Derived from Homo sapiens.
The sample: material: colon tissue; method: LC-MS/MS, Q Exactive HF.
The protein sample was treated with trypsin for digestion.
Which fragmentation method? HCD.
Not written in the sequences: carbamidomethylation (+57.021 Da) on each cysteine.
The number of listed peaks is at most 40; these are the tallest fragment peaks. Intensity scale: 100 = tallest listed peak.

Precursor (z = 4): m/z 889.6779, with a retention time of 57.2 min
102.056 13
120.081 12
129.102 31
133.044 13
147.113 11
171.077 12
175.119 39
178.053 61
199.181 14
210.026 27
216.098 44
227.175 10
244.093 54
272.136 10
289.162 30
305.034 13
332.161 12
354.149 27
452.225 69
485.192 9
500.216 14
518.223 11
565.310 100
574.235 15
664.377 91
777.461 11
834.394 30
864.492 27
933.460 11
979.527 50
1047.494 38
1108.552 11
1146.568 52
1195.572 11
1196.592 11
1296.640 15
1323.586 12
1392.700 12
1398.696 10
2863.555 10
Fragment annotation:
y1 +R	175.119
y2 +N	289.162
y3 +Y	452.225
y4 +L	565.310
y5 +V	664.377
y6 +L	777.461
y7 +S	864.492
y8 +D	979.527
y11 +TSE	1296.640
b2 +NE	244.093
y2-NH3	272.136
b17-H2O++	933.460
a2	216.098
immonium E	102.056
immonium F	120.081
immonium C(cam)	133.044
Matches:
  NETSAPFKERPTPSLNNNCTTSEDSLVLYNR as its M+1 isotope [0.90]
PTMs: only the fixed ones
Calculated mass: 3553.6743 Da
Share of listed intensity explained: 56%
Cleavages seen: 10 of 30
Protein match: Bifunctional glutamate/proline--tRNA ligase (EPRS1, P07814)
Protein positions: 726-756
Taxon: Homo sapiens
Observed mass: 3554.682 Da (M+1 peak)
Residues the ladder does not order: N1-E2, T3-T20, T21-E23